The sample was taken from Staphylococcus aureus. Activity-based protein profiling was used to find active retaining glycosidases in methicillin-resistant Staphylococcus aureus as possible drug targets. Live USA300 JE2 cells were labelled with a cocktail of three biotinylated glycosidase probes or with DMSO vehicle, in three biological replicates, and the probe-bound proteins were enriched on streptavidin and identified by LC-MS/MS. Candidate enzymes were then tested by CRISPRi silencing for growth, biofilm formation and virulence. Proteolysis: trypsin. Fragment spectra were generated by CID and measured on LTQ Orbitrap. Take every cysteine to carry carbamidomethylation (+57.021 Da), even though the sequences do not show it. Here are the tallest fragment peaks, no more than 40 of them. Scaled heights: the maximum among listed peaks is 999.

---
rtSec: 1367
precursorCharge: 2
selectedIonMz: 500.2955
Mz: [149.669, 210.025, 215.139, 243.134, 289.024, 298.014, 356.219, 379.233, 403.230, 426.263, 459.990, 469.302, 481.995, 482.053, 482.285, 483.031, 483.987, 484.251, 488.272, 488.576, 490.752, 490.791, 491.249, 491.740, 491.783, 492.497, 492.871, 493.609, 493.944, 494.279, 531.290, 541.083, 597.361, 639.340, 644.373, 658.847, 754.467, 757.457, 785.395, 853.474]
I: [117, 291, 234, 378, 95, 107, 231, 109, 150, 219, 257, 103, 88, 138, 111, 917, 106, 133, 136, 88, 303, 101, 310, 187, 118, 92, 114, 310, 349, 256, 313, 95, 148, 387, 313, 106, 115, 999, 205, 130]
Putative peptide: LELLQQQK - 35% / IEILQQQK - 30% / IELLQQQK - 30%
Neutral mass: 998.576 Da
Labelled peaks for the leading candidate: a2 215.14; b2 243.13; b3 356.22; y6^2+ 379.23; y3 403.23; b4 469.30; prec-NH3^2+ 491.78; y4 531.29; b5 597.36; y5 644.37; y6 757.46; b7 853.47